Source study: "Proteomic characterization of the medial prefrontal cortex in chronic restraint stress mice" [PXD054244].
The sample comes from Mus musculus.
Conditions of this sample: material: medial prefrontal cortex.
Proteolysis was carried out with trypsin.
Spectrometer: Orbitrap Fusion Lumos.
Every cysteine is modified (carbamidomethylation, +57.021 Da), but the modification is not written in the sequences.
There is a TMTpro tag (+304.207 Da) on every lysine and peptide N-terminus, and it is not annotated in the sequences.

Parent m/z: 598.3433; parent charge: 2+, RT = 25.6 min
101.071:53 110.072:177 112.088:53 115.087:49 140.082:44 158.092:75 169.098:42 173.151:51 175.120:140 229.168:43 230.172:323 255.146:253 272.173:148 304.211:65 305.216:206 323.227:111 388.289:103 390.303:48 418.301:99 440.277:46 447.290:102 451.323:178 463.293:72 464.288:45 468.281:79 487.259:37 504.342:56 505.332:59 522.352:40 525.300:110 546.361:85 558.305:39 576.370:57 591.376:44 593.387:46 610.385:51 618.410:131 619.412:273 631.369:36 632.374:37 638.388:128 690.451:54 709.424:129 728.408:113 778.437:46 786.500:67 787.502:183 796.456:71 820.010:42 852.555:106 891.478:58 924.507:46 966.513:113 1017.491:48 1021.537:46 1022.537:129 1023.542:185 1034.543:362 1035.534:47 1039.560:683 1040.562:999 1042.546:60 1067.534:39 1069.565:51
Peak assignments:
| m/z | ion |
|---|---|
| 175.120 | y1 +R |
| 272.173 | y2 +P |
| 487.259 | y4 +SQ |
| 558.305 | y5 +A |
| 728.408 | y7 +GL |
| 468.281 | b1 +Y |
| 525.300 | b2 +G |
| 638.388 | b3 +L |
| 709.424 | b4 +A |
| 796.456 | b5 +S |
| 924.507 | b6 +Q |
| 158.092 | y1-NH3 |
| 255.146 | y2-NH3 |
| 778.437 | b5-H2O |
| 440.277 | a1 |
| 610.385 | a3 |
| 101.071 | Q immonium |
| 112.088 | R-NH3 immonium |
| 305.216 | tag ion |
Putative peptide: YGLASQPR [99%]
Formula: C47[13C]7H87N13[15N]2O15
Intensity explained: 24%
Bonds covered: 7 of 7
From protein: Elongator complex protein 3 (Elp3, Q9CZX0)
Observed mass: 1194.672 Da
Order not fixed by the main ion series: none
Likely co-fragmented peptide: LSAKPAPAK (3+), giving y1 451.323, b2 505.332, b3 576.370, y3 619.412, y4 690.451, y5 787.502